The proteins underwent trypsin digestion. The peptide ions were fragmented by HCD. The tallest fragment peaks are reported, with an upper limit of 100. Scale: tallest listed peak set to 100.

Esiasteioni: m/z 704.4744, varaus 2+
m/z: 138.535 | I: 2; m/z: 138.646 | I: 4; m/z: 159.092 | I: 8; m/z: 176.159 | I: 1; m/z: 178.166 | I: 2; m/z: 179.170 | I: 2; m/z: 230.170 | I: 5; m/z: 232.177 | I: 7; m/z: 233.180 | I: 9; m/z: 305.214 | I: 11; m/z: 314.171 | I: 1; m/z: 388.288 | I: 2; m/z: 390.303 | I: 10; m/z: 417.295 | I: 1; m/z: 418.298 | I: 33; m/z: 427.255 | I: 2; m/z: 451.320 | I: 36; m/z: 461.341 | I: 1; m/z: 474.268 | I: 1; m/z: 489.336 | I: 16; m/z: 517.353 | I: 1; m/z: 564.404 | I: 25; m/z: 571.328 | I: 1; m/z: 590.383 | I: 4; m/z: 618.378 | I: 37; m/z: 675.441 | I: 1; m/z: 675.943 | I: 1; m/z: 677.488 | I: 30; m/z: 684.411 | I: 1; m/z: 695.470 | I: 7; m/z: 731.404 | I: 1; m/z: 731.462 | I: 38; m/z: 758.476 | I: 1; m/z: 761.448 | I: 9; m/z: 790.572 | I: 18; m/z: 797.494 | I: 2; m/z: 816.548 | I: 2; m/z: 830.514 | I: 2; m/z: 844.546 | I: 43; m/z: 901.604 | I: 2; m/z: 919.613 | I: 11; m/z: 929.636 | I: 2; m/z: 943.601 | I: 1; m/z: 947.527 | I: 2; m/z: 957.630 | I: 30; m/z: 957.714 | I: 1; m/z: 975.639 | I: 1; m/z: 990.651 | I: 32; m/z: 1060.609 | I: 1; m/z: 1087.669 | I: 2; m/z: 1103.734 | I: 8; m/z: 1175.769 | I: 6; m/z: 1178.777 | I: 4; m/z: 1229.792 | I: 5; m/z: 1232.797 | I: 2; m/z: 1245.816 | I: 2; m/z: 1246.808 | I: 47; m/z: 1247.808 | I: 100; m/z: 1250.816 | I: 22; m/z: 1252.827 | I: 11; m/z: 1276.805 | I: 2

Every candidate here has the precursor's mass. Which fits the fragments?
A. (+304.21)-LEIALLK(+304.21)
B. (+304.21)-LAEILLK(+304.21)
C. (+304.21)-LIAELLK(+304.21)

B; (+304.21)-LAEILLK(+304.21). In terms of matched b and y ions, the counts are 8 for A, 12 for B and 8 for C.

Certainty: 0.98
Fragment matches:
mz,ion
451.320,y1
564.404,y2
677.488,y3
790.572,y4
919.613,y5
990.651,y6
418.298,b1
489.336,b2
618.378,b3
731.462,b4
844.546,b5
957.630,b6
901.604,y5-H2O
390.303,a1
461.341,a2
590.383,a3
816.548,a5
929.636,a6
695.470,p-H2O(2+)
314.171,int AEI
427.255,int AEIL
305.214,intact tag